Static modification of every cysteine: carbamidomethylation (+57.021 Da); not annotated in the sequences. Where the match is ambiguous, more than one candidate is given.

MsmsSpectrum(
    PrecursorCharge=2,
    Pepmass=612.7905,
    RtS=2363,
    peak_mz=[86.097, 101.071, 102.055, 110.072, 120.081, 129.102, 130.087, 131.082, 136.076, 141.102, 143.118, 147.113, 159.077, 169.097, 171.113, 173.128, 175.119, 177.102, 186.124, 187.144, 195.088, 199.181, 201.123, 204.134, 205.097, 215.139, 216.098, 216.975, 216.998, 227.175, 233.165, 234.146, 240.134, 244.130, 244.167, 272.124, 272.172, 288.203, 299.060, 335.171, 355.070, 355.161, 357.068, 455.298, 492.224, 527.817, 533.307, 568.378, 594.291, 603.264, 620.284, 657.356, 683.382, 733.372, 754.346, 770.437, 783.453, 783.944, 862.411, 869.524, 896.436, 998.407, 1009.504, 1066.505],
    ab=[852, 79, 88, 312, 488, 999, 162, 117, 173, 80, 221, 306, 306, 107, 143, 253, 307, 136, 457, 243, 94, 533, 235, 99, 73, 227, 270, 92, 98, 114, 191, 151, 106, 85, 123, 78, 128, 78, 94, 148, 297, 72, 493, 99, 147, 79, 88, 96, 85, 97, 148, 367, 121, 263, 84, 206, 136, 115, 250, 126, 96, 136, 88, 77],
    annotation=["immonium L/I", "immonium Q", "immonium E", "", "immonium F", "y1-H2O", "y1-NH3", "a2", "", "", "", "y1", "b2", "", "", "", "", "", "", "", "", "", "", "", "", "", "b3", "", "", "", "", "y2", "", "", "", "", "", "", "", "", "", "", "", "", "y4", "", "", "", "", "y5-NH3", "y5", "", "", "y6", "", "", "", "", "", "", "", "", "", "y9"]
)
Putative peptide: TGGFEIQEESK (confidence 99%)
Error: -0.4 ppm; Backbone bonds with an ion: 7 of 10; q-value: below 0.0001; Protein's organism: Mus musculus; Residues whose order the peaks leave open: T1-G2, F4-E5
Probably co-isolated: AVGKVIPELNGK/2 at m/z 612.87, with 171.113: b2; 204.134: y2; 455.298: b5; 568.378: b6; 657.356: y6; 770.437: y7

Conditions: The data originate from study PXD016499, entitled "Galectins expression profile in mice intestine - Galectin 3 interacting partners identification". Organism(s): Mus musculus. The enzyme used for digestion was trypsin. Method used for fragmentation: HCD.